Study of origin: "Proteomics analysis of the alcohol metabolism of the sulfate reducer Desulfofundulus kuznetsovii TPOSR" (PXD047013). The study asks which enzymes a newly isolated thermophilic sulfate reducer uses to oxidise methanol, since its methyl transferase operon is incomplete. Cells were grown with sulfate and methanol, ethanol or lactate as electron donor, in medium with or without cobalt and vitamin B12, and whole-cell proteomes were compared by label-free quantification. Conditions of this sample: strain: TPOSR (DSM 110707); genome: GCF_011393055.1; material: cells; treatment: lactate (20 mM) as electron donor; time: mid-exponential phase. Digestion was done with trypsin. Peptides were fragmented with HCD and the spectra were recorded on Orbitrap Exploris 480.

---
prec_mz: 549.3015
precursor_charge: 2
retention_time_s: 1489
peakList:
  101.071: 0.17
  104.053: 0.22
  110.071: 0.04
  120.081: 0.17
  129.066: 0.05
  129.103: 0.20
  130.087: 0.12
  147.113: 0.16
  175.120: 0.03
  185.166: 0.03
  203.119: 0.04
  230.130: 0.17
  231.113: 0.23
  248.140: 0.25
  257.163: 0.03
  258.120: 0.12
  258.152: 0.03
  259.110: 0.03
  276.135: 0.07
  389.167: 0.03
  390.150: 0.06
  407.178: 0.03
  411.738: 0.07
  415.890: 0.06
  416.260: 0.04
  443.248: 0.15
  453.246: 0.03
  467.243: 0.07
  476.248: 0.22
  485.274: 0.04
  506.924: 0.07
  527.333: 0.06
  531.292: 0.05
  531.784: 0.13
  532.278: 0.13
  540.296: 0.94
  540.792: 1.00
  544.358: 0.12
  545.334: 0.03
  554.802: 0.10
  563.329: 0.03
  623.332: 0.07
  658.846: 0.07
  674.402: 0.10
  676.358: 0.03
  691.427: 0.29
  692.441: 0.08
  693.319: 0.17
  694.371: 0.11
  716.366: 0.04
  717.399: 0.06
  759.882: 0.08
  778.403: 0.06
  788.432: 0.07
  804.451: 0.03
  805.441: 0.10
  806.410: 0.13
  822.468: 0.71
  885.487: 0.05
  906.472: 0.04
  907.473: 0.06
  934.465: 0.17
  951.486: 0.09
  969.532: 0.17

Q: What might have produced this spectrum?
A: QFMFRLQK
Conf.: 0.99

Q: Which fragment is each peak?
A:
101.071: a1
104.053: imm. M
120.081: imm. F
129.103: y1-H2O
130.087: y1-NH3
147.113: y1
248.140: a2
257.163: y2-H2O
259.110: b2-NH3
276.135: b2
389.167: b3-H2O
390.150: b3-NH3
407.178: b3
411.738: y6 2+
467.243: b7-H2O 2+
476.248: b7 2+
485.274: y7 2+
527.333: y4-NH3
540.296: precursor-H2O 2+
540.792: precursor-NH3 2+
544.358: y4
674.402: y5-NH3
691.427: y5
693.319: b5-NH3
805.441: y6-NH3
806.410: b6-NH3
822.468: y6
934.465: b7-NH3
951.486: b7
969.532: y7

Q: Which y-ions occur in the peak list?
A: y1, y4, y5, y6 and y7.